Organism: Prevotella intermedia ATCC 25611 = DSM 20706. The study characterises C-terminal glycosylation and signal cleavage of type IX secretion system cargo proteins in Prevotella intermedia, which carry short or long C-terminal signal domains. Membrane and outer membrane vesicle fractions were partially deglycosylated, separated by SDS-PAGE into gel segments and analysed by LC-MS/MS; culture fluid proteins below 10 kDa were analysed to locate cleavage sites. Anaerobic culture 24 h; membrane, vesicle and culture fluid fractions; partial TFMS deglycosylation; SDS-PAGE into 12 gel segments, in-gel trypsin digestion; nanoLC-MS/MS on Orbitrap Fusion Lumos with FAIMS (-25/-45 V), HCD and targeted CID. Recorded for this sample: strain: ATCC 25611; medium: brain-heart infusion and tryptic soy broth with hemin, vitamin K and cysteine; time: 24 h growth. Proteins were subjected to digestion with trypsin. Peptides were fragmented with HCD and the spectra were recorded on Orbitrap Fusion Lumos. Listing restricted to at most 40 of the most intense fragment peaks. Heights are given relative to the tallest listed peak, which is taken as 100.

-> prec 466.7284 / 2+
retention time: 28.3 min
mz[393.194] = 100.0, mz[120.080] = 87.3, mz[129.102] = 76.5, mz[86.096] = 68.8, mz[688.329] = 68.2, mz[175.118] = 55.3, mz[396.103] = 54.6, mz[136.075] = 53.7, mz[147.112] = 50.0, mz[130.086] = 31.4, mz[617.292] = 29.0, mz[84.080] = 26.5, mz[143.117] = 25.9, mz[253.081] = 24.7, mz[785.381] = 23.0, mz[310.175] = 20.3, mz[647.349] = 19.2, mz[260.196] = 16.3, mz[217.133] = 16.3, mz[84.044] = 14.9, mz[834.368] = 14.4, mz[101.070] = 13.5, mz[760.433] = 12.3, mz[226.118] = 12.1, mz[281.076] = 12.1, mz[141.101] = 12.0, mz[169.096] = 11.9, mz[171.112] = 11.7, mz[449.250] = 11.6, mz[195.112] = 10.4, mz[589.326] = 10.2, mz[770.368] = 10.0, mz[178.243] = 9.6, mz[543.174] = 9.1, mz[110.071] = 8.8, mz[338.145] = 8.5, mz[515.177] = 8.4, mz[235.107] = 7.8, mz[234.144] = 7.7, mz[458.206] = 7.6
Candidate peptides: {"FPAGSYYK": 0.99}
PTMs: none; Elemental formula: C46H61N9O12; Theoretical neutral mass: 931.4440 Da; Error: -1.8 ppm; Explained intensity: 58%; Backbone bonds with an ion: 5 of 7; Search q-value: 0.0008; Precursor neutral mass: 931.442 Da
Peak annotations: 84.080 [imm. K-NH3], 120.080 [imm. F], 129.102 [y1-H2O], 130.086 [y1-NH3], 136.075 [imm. Y], 141.101 [internal PA-CO], 147.112 [y1], 169.096 [internal PA], 217.133 [a2], 226.118 [internal PAG], 310.175 [y2], 393.194 [y7++], 617.292 [y5], 688.329 [y6], 785.381 [y7]